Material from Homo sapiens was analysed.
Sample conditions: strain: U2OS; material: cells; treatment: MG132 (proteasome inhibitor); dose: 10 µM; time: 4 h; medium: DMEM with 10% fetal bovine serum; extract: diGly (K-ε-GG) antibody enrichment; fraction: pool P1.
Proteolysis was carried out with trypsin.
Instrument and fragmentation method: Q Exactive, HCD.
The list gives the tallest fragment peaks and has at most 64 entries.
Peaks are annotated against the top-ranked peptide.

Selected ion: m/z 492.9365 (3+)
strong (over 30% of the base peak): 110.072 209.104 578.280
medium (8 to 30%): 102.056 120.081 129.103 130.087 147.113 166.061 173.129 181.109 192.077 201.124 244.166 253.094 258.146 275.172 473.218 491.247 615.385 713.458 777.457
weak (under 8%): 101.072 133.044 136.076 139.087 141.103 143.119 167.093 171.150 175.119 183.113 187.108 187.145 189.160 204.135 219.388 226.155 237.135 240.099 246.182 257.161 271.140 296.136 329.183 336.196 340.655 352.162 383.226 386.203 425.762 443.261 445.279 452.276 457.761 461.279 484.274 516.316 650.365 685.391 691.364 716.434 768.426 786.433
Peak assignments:
Q immonium 101.072
E immonium 102.056
y1-18 129.103
y1-17 130.087
y1 147.113
y2-18 257.161
y2-17 258.146
y2 275.172
y3-18 386.203
b3 443.261
y4 491.247
y5 578.280
b5 685.391
y6 691.364
b6-18 768.426
b6 786.433
Peptide call: LK[+114.0429]SLETLSSEQK [98%]
Elemental formula: C62H109N17O24
Theoretical neutral mass: 1475.7831 Da
Error: +3.1 ppm
Matched intensity: 26%
Bonds covered: 7 of 11
Measured neutral mass: 1475.788 Da
Stretches of unproven order: L1-S3, L4-E5, S9-E10